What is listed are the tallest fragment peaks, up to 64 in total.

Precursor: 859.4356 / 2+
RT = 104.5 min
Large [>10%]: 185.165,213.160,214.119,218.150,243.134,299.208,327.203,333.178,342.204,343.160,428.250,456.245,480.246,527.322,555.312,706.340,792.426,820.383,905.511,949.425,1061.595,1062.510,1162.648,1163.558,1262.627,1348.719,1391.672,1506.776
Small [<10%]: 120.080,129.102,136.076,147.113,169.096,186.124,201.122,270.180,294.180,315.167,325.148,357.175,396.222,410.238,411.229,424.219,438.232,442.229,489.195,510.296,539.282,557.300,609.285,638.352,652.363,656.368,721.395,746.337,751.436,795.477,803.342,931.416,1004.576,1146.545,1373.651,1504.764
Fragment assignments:
147.113	y1 +K
218.150	y2 +A
333.178	y3 +D
480.246	y4 +F
609.285	y5 +E
706.340	y6 +P
820.383	y7 +N
949.425	y8 +E
1062.510	y9 +L
1163.558	y10 +T
1262.627	y11 +V
1391.672	y12 +E
1504.764	y13 +L
214.119	b3 +GGV
327.203	b4 +L
456.245	b5 +E
555.312	b6 +V
656.368	b7 +T
129.102	y1-H2O
201.122	y2-NH3
315.167	y3-H2O
931.416	y8-H2O
1373.651	y12-H2O
438.232	b5-H2O
638.352	b7-H2O
751.436	b8-H2O
186.124	a3
299.208	a4
428.250	a5
527.322	a6
185.165	int(VL-CO)
213.160	int(VL)
243.134	int(LE)
270.180	int(GVL)
342.204	int(VLE)
357.175	int(LEN)
489.195	int(PEFD)
120.080	imm F
Assignment: GGVLEVTLENPEFDAK
Assignment confidence: very strong
Molecular formula: C76H120N18O27 | Precursor mass error: -0.2 ppm | Explained intensity: 76% | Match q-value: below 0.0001 | Observed mass: 1716.857 Da | Stretches of unproven order: G1-V3

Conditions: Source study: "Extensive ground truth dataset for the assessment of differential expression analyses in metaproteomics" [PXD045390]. Proteins were subjected to digestion with trypsin. These are HCD spectra acquired on Orbitrap Exploris 480.